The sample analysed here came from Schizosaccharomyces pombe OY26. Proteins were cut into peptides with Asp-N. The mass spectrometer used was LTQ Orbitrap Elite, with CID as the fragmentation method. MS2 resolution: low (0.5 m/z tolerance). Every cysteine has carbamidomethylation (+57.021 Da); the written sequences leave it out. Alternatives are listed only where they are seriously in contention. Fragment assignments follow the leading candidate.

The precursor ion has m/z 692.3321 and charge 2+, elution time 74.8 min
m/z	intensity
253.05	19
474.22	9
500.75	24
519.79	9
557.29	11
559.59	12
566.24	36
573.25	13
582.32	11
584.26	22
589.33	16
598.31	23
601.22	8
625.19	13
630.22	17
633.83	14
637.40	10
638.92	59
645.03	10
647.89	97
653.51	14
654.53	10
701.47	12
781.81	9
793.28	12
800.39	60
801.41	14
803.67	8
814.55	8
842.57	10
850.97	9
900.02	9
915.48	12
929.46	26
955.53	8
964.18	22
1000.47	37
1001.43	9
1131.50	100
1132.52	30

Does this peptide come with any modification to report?
No.

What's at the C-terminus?
Alanine, symbol A.

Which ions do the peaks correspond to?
[(253.05, "y2 +YA"), (584.26, "y5 +EAM"), (474.22, "b4"), (573.25, "b5 +V"), (630.22, "b6 +G"), (701.47, "b7 +A"), (800.39, "b8 +V"), (929.46, "b9 +E"), (1000.47, "b10 +A"), (500.75, "b10++"), (1131.50, "b11 +M"), (647.89, "b12++ +Y"), (793.28, "y8-H2O"), (566.24, "b11++ or y5-H2O"), (801.41, "b8 isotope"), (1001.43, "b10 isotope"), (1132.52, "b11 isotope")]

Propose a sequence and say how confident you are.
1. DTTRVGAVEAMYA (99%)

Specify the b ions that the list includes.
b4, b5, b6, b7, b8, b9, b10, b11 and b12.